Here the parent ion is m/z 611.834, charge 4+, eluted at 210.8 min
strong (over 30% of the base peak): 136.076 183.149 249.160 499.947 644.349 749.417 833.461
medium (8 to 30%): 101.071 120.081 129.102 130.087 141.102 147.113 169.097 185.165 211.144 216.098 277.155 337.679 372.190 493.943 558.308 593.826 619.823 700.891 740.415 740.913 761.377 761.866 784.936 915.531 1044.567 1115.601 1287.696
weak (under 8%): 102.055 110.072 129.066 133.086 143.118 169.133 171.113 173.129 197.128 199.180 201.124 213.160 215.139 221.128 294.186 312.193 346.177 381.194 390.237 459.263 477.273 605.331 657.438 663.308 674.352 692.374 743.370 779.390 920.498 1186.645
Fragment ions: 101.07 [Q immonium] | 102.06 [E immonium] | 129.10 [y1-18] | 130.09 [y1-17] | 136.08 [Y immonium] | 141.10 [internal PA-28] | 147.11 [y1] | 169.10 [internal PA] | 173.13 [internal LS-28] | 183.15 [internal PL-28] | 197.13 [internal LT-18] | 201.12 [internal LS] | 211.14 [internal PL] | 215.14 [internal LT] | 216.10 [internal SQ] | 249.16 [a2] | 277.16 [b2] | 312.19 [internal PLT] | 390.24 [b3] | 459.26 [b4-18] | 477.27 [b4] | 499.95 [y13^3] | 558.31 [y9^2] | 593.83 [y10^2] | 605.33 [b5] | 644.35 [y11^2] | 657.44 [y5] | 674.35 [b6-18] | 700.89 [y12^2] | 740.42 [y13-18^2] | 740.91 [y13-17^2] | 749.42 [y13^2] | 761.38 [b7-18] | 779.39 [b7] | 784.94 [y14^2] | 833.46 [y15^2] | 915.53 [y7] | 920.50 [y17^2] | 1044.57 [y8] | 1115.60 [y9] | 1186.65 [y10] | 1287.70 [y11]
ID: YLLSQSSPAPLTAAEEELRQIK
How sure: 99%
Mods: none
Explained intensity: 81%
Backbone bonds with an ion: 15 of 21
Source protein: Twinfilin-1 (TWF1, Q12792)
Residues: 137-158
Organism: Homo sapiens

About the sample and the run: The sample was taken from Homo sapiens. Cleavage enzyme: trypsin. Acquired with HCD fragmentation.